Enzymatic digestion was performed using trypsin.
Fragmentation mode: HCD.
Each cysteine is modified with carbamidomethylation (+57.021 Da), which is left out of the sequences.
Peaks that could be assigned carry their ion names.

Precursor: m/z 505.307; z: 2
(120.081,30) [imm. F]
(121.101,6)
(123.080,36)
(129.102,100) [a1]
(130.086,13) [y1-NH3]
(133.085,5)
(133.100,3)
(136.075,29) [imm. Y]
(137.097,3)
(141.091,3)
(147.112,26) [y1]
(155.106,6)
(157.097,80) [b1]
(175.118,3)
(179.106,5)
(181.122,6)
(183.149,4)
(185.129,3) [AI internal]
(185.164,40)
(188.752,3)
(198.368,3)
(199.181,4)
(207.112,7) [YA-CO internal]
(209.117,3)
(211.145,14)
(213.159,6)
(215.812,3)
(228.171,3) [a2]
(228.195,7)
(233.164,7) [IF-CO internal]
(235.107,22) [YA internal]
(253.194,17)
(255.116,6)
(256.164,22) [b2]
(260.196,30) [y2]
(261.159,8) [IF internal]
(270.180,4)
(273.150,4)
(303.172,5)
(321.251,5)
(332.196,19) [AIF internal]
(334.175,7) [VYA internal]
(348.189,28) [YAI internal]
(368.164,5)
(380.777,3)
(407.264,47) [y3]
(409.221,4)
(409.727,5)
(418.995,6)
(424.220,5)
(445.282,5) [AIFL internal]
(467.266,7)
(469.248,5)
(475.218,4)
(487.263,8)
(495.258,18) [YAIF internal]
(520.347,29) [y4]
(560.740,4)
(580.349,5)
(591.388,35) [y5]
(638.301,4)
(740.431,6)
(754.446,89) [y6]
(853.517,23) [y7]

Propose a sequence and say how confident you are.
[+43.0058]-LVYAIFLK [99%]

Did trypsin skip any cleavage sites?
It has none.

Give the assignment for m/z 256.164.
m/z 256.164 corresponds to b2, i.e. the first 2 residues (LV), charge 1+.

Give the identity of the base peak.
m/z 129.102 = a1; the first residue (L), charge 1+, minus CO.

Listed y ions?
y1, y2, y3, y4, y5, y6 and y7.